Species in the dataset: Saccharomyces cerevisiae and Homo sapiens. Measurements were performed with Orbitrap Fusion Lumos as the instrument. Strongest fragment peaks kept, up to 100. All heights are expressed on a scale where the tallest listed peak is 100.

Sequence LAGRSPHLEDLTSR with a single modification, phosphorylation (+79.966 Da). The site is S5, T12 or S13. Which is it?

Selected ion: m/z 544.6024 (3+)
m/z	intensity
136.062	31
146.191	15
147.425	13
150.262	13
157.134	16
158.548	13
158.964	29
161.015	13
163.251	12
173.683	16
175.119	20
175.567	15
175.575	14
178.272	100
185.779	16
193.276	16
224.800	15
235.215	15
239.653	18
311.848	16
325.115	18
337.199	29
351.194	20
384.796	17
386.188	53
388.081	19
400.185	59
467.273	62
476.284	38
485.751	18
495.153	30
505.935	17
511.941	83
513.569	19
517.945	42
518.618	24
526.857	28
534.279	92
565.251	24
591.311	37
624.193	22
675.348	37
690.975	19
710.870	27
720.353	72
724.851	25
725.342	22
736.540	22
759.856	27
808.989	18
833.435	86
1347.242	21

Site: S5. Peptide: LAGRS[+79.9663]PHLEDLTSR. Ion(s) b7^2 at 400.185, y9^2 at 534.279 and y7 at 833.435: match for S5, no match for T12. The modification must be on S5, not on S13, to fit b7^2 at 400.185, y9^2 at 534.279 and y7 at 833.435.

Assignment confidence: 99%
Peak assignments: 157.134 = a2 | 175.119 = y1 | 351.194 = b7-H3PO4^2 | 400.185 = b7^2 | 467.273 = b5-H3PO4 | 476.284 = y4 | 485.751 = y8^2 | 511.941 = precursor-H3PO4^3 | 534.279 = y9^2 | 565.251 = b5 | 591.311 = y5 | 675.348 = y12-H3PO4^2 | 710.870 = y13-H3PO4^2 | 720.353 = y6 | 759.856 = y13^2 | 833.435 = y7